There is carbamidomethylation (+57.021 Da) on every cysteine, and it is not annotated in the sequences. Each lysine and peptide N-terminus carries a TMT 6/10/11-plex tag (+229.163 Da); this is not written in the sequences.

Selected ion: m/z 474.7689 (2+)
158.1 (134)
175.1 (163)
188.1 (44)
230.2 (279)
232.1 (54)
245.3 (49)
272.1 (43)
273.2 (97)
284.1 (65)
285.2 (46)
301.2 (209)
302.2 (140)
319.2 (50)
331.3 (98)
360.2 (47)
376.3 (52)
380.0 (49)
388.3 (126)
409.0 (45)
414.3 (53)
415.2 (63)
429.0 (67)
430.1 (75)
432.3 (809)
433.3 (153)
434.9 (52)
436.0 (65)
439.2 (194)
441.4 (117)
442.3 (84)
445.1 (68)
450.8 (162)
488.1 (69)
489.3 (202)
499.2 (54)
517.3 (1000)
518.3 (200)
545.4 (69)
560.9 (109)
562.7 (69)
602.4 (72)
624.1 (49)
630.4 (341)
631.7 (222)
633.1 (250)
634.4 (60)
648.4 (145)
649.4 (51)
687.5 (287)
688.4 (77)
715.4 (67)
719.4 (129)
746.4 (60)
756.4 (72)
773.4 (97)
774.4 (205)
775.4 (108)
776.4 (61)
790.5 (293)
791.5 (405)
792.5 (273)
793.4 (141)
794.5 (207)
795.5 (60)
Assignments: 175.1 y(1); 319.2 y(3); 432.3 y(4); 648.4 y(6); 301.2 b(1); 388.3 b(2); 517.3 b(3); 630.4 b(4); 687.5 b(5); 774.4 b(6); 414.3 y(4)-H2O; 415.2 y(4)-NH3; 499.2 b(3)-H2O; 756.4 b(6)-H2O; 273.2 a(1); 360.2 a(2); 489.3 a(3); 602.4 a(4); 746.4 a(6); 433.3 y(4) iso1; 518.3 b(3) iso1; 649.4 y(6) iso1; 688.4 b(5) iso1; 775.4 b(6) iso1
Suggested sequence: ASEIGSR (99%)
Mods: only the fixed ones; Elemental formula: C36[13C]4H70N11[15N]O14; Calculated monoisotopic mass: 947.5239 Da; Error: -0.7 ppm; Explained intensity: 50%; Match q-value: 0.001; Source protein: Ran-GTPase activating protein 1 C-terminal domain-containing protein (PECAL_1P10100, A0A8J2SF92); Position in protein: 352-358; Observed mass: 947.523 Da; Order not fixed by the main ion series: none

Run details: The analysed material came from Pelagomonas calceolata. Protein cleavage by trypsin. For these measurements the instrument was LTQ Orbitrap Velos and fragmentation was done by CID. Fragment m/z values are accurate only to about 0.5.